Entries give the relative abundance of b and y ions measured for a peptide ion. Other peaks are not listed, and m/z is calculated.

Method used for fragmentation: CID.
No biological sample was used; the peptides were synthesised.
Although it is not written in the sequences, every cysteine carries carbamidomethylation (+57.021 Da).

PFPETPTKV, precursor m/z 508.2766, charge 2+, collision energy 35
245.128,29 [b2]
246.181,7 [y2]
342.181,1 [b3]
386.216,16 [y7++]
444.282,6 [y4]
449.737,100 [b8++]
459.750,12 [y8++]
471.224,6 [b4]
545.329,5 [y5]
572.271,2 [b5]
674.372,2 [y6]
770.372,12 [b7]
771.425,96 [y7]
898.467,22 [b8]
918.493,2 [y8]

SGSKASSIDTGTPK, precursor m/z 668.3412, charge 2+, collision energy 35
244.166,28 [y2]
345.213,3 [y3]
360.188,13 [b4]
431.225,28 [b5]
467.727,3 [b10++]
503.282,74 [y5]
518.257,13 [b6]
552.798,18 [y11++]
596.314,21 [y12++]
605.289,8 [b7]
618.309,23 [y6]
624.825,5 [y13++]
718.373,13 [b8]
731.393,13 [y7]
818.425,33 [y8]
833.400,67 [b9]
905.457,97 [y9]
934.448,5 [b10]
976.495,100 [y10]
991.469,5 [b11]
1092.517,36 [b12]
1104.589,3 [y11]

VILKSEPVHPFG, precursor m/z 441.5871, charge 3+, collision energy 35
213.160,26 [b2]
223.108,1 [y2]
227.673,2 [b4++]
229.113,7 [y4++]
271.189,2 [b5++]
278.648,1 [y5++]
320.160,8 [y3]
326.244,2 [b3]
327.174,10 [y6++]
335.710,3 [b6++]
384.237,4 [b7++]
391.695,3 [y7++]
435.211,22 [y8++]
499.259,5 [y9++]
502.300,8 [b9++]
541.371,3 [b5]
550.827,6 [b10++]
556.288,100 [y5]
612.343,18 [y11++]
624.361,12 [b11++]
653.341,19 [y6]
670.413,3 [b6]
767.466,1 [b7]
869.415,2 [y8]

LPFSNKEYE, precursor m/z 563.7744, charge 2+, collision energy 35
211.144,6 [b2]
311.124,8 [y2]
341.656,2 [y5++]
358.213,4 [b3]
440.166,1 [y3]
445.245,2 [b4]
458.706,9 [y7++]
490.248,11 [b8++]
507.232,100 [y8++]
682.304,5 [y5]
687.382,3 [b6]
769.336,20 [y6]
816.425,7 [b7]
916.405,24 [y7]
979.488,8 [b8]
1013.457,6 [y8]

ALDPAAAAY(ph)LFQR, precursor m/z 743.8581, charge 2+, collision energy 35
300.155,3 [b3]
303.178,5 [y2]
450.246,8 [y3]
468.245,4 [b5]
539.282,22 [b6]
563.330,8 [y4]
594.284,100 [y10++]
610.320,25 [b7]
651.798,23 [y11++]
681.357,15 [b8]
708.340,2 [y12++]
806.360,20 [y5]
877.397,33 [y6]
924.386,7 [b9]
948.434,41 [y7]
1019.471,15 [y8]
1037.470,7 [b10]
1090.508,3 [y9]
1184.539,7 [b11]
1187.561,11 [y10]
1302.588,3 [y11]
1312.597,6 [b12]

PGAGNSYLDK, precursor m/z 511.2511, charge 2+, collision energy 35
147.113,5 [y1]
155.081,12 [b2]
226.119,20 [b3]
262.140,26 [y2]
283.140,5 [b4]
375.224,15 [y3]
397.183,10 [b5]
462.725,2 [y9++]
484.215,6 [b6]
538.287,16 [y4]
625.319,21 [y5]
647.278,8 [b7]
739.362,13 [y6]
760.362,14 [b8]
796.384,46 [y7]
867.421,58 [y8]
875.389,57 [b9]
924.442,100 [y9]